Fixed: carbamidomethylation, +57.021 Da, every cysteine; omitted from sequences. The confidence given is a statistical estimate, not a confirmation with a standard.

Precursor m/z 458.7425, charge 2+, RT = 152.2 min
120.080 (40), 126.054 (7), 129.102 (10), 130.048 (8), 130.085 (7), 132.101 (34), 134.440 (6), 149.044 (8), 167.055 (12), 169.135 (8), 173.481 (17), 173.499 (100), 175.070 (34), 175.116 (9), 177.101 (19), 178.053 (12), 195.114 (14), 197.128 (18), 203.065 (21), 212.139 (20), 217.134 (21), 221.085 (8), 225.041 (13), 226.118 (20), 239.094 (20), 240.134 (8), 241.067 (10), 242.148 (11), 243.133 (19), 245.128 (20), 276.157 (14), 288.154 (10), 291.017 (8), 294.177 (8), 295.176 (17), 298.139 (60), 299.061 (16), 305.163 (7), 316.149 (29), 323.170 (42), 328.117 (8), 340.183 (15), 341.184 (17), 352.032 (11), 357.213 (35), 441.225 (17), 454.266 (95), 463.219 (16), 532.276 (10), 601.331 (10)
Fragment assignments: 454.27 = y4, 298.14 = b3-18, 323.17 = int. PPQ, 120.08 = imm. F, 357.21 = y3, 132.10 = y1, 175.07 = a2, 316.15 = b3, 217.13 = int. FP-28, 203.07 = b2, 245.13 = int. FP, 226.12 = int. PQ, 243.13 = y2-17, 463.22 = b4, 340.18 = y3-17, 195.11 = int. PP, 242.15 = y2-18, 288.15 = a3, 601.33 = y5
Best candidate: DSIFPPQI (prob. 99%)
Calculated mass: 915.4702 Da | Share of listed intensity explained: 55% | Measured neutral mass: 915.470 Da

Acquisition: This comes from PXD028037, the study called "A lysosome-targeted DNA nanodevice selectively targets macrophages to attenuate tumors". Organism(s): Mus musculus. Digestion: trypsin. Spectra were acquired by HCD fragmentation; the instrument was Orbitrap Fusion Lumos.